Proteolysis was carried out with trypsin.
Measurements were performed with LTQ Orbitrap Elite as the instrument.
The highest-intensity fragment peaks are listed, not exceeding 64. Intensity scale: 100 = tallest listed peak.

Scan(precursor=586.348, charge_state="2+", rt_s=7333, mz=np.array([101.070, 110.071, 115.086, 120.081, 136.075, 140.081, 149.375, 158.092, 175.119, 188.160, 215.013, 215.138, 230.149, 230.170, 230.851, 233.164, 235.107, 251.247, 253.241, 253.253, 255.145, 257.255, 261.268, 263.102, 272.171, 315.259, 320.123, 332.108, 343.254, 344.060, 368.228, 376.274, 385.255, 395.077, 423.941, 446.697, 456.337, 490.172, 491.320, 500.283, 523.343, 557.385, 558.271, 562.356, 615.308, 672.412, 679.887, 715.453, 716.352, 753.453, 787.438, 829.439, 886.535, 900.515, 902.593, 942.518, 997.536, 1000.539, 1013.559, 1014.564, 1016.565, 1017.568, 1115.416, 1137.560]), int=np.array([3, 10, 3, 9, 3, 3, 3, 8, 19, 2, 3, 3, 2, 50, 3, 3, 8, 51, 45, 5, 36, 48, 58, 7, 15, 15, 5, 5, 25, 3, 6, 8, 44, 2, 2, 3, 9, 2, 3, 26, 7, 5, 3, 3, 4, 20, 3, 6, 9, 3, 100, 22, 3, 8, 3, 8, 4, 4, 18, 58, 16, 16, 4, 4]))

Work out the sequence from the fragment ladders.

The precursor sits at m/z 586.348 with charge 2+, so the neutral mass is 1170.681 Da.

y-ion series, C-terminus onward, starting at 19.018 (water plus a proton):
y1 175.119: +156.101 = R
y2 272.171: +97.052 = P
y3 385.255: +113.084 = L/I
y4 500.283: +115.028 = D
y5 615.308: +115.025 = D
y6 716.352: +101.044 = T
y7 829.439: +113.087 = L/I
Subtracting the last y ion from MH+: 342.25 = L/I with the terminal +229.16

Reading from the N-terminal end, the b series starts at a proton (1.007):
b1 343.254: +342.247 = L/I with the terminal +229.16
b2 456.337: +113.083 = L/I
b3 557.385: +101.048 = T
b4 672.412: +115.027 = D
b5 787.438: +115.026 = D
b6 900.515: +113.077 = L/I
Delta (MH+ - H2O - last b): 253.16 = possibly P + R (order not shown)

The peptide assignment is [+229.1629]-IITDDIPR, for which the calculated mass is 1170.681 Da. The mass differences alone cannot distinguish L from I.

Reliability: confident, 99%
Fragment ions: 175.12 is y1; 272.17 is y2; 385.26 is y3; 500.28 is y4; 615.31 is y5; 716.35 is y6; 829.44 is y7; 343.25 is b1; 456.34 is b2; 557.39 is b3; 672.41 is b4; 787.44 is b5; 900.52 is b6; 158.09 is y1-17; 255.15 is y2-17; 368.23 is y3-17; 315.26 is a1; 215.14 is IT internal; 332.11 is TDD internal; 230.17 is tag ion